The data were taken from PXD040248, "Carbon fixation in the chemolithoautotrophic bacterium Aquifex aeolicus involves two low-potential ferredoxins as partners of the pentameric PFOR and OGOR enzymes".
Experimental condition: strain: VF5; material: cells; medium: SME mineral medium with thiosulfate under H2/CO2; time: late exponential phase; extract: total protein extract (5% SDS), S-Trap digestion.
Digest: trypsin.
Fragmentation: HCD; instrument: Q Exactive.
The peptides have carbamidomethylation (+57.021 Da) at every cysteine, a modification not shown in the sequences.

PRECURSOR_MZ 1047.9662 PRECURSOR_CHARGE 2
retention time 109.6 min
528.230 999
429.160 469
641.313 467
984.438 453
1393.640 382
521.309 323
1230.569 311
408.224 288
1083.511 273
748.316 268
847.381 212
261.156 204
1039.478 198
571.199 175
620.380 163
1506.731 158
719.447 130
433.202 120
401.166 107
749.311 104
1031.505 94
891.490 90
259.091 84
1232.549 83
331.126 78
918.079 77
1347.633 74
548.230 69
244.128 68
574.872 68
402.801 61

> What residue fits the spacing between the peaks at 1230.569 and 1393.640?
The distance between the peaks is 163.071, which fits the residue mass of tyrosine (Y), 163.063.

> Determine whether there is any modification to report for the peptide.
None.

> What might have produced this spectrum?
* EESNEIYFVHVAEDEER (secure)

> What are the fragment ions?
259.091 (b2), 331.126 (int ESN), 433.202 (y3), 548.230 (y4), 571.199 (b5-H2O), 748.316 (y6), 847.381 (y7), 984.438 (y8), 1083.511 (y9), 1230.569 (y10), 1347.633 (b11), 1393.640 (y11), 1506.731 (y12)

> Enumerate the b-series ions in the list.
b2 and b11.

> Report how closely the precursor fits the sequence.
The calculated m/z comes out at 1047.9662, for an error of 0.0 ppm.

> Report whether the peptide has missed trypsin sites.
The peptide contains none.